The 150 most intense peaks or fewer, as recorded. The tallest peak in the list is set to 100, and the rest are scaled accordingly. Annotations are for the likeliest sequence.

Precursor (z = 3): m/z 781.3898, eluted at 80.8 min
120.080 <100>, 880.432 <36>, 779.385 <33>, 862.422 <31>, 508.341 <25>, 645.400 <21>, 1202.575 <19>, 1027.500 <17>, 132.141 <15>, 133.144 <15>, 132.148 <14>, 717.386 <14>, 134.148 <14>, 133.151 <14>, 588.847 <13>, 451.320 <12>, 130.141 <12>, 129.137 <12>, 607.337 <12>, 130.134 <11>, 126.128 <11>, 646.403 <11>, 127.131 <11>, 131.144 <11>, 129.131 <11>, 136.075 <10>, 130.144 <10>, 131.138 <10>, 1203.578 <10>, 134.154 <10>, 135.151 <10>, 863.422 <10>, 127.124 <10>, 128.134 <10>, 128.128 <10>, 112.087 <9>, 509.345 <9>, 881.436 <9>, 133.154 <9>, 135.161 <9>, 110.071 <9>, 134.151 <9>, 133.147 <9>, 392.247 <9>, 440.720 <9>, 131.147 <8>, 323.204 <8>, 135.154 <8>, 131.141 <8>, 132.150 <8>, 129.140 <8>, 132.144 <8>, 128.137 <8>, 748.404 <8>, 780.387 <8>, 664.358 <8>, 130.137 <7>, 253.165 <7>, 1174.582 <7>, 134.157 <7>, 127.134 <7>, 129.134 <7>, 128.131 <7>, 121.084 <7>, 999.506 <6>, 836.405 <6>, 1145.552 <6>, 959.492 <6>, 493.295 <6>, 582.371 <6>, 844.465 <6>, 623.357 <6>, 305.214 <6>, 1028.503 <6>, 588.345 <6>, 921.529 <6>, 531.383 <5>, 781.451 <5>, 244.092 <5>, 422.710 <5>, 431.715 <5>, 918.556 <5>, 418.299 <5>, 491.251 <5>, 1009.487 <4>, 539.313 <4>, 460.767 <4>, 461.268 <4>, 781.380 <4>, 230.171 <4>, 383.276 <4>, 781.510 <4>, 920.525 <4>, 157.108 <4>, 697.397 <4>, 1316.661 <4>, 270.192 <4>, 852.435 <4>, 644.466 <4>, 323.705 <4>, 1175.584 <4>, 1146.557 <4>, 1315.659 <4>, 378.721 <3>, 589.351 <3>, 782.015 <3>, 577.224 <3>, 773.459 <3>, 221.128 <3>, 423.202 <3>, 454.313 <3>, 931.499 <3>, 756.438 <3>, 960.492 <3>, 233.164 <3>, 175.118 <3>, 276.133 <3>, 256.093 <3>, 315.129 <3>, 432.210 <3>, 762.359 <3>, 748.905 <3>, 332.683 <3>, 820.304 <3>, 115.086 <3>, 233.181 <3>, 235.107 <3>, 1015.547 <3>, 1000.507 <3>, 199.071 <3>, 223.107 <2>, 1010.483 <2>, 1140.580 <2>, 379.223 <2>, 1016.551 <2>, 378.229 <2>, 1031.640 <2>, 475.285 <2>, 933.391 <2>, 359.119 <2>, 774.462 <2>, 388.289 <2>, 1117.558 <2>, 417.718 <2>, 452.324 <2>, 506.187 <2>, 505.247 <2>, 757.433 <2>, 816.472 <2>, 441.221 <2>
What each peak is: none
Best hit: no peptide assigned

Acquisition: Organism(s): Homo sapiens. Sample conditions: material: cells. Proteolytic enzyme: trypsin. The data were collected using HCD fragmentation.